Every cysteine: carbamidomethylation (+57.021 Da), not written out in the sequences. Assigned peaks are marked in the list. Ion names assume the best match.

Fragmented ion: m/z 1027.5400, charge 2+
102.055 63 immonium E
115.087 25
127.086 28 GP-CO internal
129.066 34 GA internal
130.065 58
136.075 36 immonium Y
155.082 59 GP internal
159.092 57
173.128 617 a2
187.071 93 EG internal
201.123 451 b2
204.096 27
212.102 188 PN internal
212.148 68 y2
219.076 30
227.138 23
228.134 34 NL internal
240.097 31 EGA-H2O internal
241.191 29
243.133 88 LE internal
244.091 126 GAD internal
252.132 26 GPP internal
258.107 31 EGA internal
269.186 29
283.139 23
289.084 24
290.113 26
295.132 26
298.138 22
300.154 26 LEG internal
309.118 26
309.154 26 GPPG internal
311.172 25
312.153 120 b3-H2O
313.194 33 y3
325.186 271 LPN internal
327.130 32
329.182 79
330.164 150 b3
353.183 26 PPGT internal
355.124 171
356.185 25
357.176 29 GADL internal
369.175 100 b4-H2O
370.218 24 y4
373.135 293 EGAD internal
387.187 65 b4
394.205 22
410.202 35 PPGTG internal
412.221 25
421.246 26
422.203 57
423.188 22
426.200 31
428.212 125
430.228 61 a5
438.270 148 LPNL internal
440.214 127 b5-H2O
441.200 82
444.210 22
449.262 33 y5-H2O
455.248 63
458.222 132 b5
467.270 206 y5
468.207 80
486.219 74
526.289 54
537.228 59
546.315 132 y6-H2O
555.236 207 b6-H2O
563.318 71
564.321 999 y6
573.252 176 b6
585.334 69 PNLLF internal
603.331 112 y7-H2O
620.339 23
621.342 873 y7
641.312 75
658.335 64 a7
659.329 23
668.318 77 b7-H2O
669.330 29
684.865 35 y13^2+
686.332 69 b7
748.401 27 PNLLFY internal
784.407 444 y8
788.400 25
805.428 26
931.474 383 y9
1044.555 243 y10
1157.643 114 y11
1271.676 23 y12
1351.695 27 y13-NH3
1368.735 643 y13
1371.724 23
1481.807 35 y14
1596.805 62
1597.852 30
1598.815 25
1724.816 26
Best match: SLEGADLPNLLFYGPPGTGK[+8.0142] [99%]
Modifications: a heavy SILAC label on K20; Theoretical neutral mass: 2053.0612 Da; Error: +2.1 ppm; Cleavages seen: 17 of 19; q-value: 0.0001; Protein: Replication factor C subunit 4 (RFC4, P35249); Species: Homo sapiens; Observed mass: 2053.065 Da; Order taken from the database: S1-L2, G19-K20

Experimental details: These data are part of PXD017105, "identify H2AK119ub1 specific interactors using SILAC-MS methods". Species: Homo sapiens. The sample: strain: HEK293T; material: nuclear extract pull-down; extract: mononucleosome pull-down, in-gel digest; bait: H2AK119ub1 mononucleosome and unmodified H2A mononucleosome mixed. Protein cleavage by trypsin. MS/MS on Q Exactive, fragmentation by HCD.